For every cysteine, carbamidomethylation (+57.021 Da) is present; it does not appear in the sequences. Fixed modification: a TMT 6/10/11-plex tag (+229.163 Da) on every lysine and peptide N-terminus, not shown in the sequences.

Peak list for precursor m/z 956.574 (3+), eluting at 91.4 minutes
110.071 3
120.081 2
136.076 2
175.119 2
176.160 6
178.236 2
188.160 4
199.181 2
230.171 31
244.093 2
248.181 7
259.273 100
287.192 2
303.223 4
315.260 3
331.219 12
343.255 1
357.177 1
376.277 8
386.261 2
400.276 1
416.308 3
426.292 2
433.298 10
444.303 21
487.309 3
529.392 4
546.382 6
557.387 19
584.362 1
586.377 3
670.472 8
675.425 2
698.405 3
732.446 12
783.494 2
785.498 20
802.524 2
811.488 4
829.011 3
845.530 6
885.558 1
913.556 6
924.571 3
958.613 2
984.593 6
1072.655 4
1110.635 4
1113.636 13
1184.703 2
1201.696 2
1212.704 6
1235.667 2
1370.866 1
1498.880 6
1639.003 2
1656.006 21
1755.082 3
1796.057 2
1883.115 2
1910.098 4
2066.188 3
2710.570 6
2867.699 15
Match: TLILDQAEVPKENLLGEIGK, probability 99%
Mods: only the fixed ones | Molecular formula: C121[13C]12H226N27[15N]3O38 | Monoisotopic mass: 2866.6988 Da | Share of listed intensity explained: 61% | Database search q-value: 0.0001 | From protein: Probable acyl-CoA dehydrogenase (fadE, O32176) | Observed mass: 2866.700 Da | Residues whose order the peaks leave open: P10-K11
Peak labels:
376.277: y1
433.298: y2
546.382: y3
675.425: y4
732.446: y5
845.530: y6
958.613: y7
1072.655: y8
1201.696: y9
1656.006: y11
1755.082: y12
331.219: b1
444.303: b2
557.387: b3
670.472: b4
785.498: b5
913.556: b6
984.593: b7
1113.636: b8
1212.704: b9
1796.057: b12
1910.098: b13
2066.188: y15-NH3
426.292: b2-H2O
303.223: a1
416.308: a2
529.392: a3
885.558: a6
1184.703: a9
2867.699: prec
244.093: internal-DQ
357.177: internal-LDQ
487.309: internal-KE
584.362: internal-PKE
698.405: internal-PKEN
811.488: internal-PKENL
924.571: internal-PKENLL
230.171: intact tag

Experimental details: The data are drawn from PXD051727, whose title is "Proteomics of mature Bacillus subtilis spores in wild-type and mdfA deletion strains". Sample: Bacillus subtilis PY79. The study asks how metabolic differentiation during sporulation, which depends on the mdfA (yjbA) gene, affects the proteome of mature Bacillus subtilis spores. Wild-type and mdfA deletion spores were labelled with two TMT10plex tags (129C and 130N), combined, and split into eight high-pH reversed-phase fractions. Spores lysed in 8 M urea, reduced with TCEP, alkylated with chloroacetamide, digested with LysC and trypsin, C18 desalted, TMT10plex labelled, high-pH reversed-phase fractionated into 8 fractions; nano-UPLC C18 with Orbitrap Fusion Lumos HCD data-dependent acquisition. Recorded for this sample: strain: PY79; material: mature spores; extract: high pH reversed-phase peptide fraction; fraction: 5. The digestion used trypsin.